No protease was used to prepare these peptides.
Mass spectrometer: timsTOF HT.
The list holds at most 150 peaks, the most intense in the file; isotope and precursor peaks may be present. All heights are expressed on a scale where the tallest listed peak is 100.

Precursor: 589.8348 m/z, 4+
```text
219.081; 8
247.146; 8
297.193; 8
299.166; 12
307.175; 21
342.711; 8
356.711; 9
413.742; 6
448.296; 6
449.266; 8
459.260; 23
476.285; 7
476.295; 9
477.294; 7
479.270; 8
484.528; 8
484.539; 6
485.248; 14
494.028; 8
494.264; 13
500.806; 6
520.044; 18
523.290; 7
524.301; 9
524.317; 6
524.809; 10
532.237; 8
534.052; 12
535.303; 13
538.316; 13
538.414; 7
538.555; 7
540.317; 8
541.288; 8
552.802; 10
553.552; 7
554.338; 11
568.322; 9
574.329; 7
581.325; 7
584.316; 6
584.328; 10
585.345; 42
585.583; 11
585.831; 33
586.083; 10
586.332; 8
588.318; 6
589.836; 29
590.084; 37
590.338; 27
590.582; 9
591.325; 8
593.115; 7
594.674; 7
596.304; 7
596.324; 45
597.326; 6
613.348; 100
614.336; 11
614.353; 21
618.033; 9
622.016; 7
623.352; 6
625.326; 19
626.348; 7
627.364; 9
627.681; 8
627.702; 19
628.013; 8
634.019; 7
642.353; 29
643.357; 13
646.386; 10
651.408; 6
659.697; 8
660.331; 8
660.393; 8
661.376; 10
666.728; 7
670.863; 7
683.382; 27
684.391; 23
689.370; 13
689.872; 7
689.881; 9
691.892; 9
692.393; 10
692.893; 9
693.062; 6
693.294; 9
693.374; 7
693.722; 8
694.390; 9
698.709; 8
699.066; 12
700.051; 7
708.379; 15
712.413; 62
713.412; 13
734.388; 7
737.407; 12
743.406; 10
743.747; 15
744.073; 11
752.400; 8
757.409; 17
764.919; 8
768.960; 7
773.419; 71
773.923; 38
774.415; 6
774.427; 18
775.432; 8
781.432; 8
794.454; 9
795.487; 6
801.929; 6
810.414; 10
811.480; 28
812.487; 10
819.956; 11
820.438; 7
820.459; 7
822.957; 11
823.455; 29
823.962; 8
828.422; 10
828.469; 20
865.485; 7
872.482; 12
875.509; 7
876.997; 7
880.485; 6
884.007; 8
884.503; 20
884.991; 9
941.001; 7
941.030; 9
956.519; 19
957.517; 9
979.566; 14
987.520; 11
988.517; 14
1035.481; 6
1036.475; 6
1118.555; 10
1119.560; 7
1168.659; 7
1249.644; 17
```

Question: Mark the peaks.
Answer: y7 = 865.49, y11 = 1249.64, y11++ = 625.33, y12++ = 689.37, y14++ = 773.42, y15++ = 822.96, y16++ = 872.48, y17++ = 941.03, y17+++ = 627.68, y20+++ = 743.41, b4 = 476.29, b5 = 613.35, b5++ = 307.18, b6 = 712.41, b6++ = 356.71, b7 = 811.48, b9 = 979.57, b10++ = 554.34, b15++ = 819.96, b16++ = 884.01, b17+++ = 627.36, b18+++ = 660.39, y14-NH3++ = 764.92, b4-NH3 = 459.26, b5-NH3 = 596.32, b6-H2O = 694.39, b7-NH3 = 794.45, b14-H2O++ = 737.41, p-NH3++++ = 585.58, p++++ = 589.84, internal-FV = 247.15, internal-PAK = 297.19, internal-TFVH = 485.25, internal-PAKPE = 523.29, internal-PEGTF = 532.24, internal-PEGTFK = 660.33, p++++ iso1 = 590.08, p++++ iso2 = 590.34, b5-NH3 iso1 = 597.33, b5 iso1 = 614.35, b17+++ iso1 = 627.70, y17+++ iso1 = 628.01, y12++ iso1 = 689.87, b6 iso1 = 713.41, y20+++ iso1 = 743.75, y14++ iso1 = 773.92, y14++ iso2 = 774.43, b7 iso1 = 812.49, b15++ iso1 = 820.46

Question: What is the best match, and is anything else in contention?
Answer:
#1 KTFVHVVPAKPEGTFKLVDML - 0.99

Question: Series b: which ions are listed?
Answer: b4, b5, b6, b7, b9, b10, b15, b16, b17 and b18.

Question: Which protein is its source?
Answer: Large ribosomal subunit protein bL27m (Mrpl27, Q99N92), residues 128 to 148.

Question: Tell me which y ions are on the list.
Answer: y7, y11, y12, y14, y15, y16, y17 and y20.

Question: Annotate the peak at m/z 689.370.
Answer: The m/z 689.370 peak is y12++, meaning the last 12 residues (KPEGTFKLVDML), charge 2+.